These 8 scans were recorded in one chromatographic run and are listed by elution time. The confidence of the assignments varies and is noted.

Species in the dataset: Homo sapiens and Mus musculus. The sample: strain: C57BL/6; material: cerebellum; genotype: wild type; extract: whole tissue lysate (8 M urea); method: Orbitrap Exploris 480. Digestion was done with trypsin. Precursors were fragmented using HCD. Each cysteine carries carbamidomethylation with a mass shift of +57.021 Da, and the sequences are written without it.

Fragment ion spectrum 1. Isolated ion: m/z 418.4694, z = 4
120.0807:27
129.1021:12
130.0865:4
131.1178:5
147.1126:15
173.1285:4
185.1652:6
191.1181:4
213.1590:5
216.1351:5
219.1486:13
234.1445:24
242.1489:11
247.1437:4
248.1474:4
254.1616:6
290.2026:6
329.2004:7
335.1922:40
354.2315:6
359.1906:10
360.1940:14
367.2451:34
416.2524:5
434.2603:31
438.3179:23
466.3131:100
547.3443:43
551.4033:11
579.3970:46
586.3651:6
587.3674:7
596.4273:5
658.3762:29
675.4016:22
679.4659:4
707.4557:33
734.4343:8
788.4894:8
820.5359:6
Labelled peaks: none
Proposed sequence: no confident match
Seems to contain ions of: RPLVLQLVTSK, charge 3, m/z 418.60; its peaks: y1 147.1126, y2 234.1445, b2 254.1616, y3 335.1922, b3 367.2451, y4 434.2603, b4 466.3131, y5 547.3443, b5 579.3970, y6 675.4016, b6 707.4557, y7 788.4894, b7 820.5359

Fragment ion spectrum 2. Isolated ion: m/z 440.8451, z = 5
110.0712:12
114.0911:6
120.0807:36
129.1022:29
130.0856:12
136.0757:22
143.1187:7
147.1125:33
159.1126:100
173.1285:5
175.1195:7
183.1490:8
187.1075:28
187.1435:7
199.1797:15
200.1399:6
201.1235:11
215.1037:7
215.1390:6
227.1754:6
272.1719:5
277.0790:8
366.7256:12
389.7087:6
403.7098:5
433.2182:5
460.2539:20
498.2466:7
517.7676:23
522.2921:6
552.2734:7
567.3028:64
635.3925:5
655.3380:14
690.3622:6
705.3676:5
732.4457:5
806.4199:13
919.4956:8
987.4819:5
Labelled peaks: none
Proposed sequence: not identified

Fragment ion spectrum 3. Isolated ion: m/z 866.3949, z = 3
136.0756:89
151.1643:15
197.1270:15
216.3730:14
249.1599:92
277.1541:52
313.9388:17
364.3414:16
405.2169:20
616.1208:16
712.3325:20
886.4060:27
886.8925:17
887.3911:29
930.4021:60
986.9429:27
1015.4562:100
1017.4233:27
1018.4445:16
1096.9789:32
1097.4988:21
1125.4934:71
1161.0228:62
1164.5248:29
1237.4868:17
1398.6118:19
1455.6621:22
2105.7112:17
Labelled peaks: none
Proposed sequence: unknown

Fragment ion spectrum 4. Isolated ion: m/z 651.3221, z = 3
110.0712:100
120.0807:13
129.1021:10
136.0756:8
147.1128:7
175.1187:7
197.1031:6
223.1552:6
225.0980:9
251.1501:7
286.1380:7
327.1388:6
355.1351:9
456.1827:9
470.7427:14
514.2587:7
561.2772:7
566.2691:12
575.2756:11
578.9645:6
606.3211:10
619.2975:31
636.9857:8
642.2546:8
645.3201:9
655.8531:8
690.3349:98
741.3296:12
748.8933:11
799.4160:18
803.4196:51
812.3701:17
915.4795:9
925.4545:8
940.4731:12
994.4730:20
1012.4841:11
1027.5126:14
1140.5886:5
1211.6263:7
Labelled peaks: none
Proposed sequence: no peptide assigned

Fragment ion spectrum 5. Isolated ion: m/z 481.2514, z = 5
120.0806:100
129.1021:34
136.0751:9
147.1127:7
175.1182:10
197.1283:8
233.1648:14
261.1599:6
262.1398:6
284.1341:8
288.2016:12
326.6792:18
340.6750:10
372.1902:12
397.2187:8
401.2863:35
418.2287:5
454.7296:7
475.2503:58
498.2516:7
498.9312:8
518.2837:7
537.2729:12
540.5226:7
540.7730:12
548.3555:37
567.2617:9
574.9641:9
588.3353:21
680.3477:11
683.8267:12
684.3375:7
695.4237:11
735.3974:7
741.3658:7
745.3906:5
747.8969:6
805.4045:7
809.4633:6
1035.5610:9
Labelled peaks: none
Proposed sequence: no confident match
Seems to contain ions of: IKYPENFFLLR, charge 3, m/z 480.61; its peaks: y1 175.1182, y2 288.2016, y3 401.2863, y4 548.3555, y5 695.4237, b6 745.3906, y6 809.4633, y8 1035.5610

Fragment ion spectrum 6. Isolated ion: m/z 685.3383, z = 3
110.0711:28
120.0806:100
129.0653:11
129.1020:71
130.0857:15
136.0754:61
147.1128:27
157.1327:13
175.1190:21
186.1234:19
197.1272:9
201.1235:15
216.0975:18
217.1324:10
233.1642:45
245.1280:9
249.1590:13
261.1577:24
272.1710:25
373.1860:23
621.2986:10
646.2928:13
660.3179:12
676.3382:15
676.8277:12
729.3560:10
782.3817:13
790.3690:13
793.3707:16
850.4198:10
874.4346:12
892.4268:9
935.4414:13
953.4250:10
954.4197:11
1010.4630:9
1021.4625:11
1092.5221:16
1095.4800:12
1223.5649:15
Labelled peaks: none
Proposed sequence: unidentified

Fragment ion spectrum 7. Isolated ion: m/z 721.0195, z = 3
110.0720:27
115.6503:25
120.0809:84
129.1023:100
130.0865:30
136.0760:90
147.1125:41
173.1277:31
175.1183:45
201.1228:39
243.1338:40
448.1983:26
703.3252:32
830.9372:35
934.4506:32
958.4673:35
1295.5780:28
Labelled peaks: none
Proposed sequence: not identified

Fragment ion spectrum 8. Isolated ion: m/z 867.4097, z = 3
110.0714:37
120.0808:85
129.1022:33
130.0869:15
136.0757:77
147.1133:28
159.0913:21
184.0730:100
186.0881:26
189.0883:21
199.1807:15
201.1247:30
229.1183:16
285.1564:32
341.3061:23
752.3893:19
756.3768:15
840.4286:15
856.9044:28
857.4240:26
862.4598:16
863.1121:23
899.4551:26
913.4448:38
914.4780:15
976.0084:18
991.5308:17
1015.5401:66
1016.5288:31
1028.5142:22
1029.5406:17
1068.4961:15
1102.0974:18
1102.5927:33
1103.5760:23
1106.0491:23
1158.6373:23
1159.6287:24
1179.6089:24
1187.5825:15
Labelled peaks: none
Proposed sequence: none found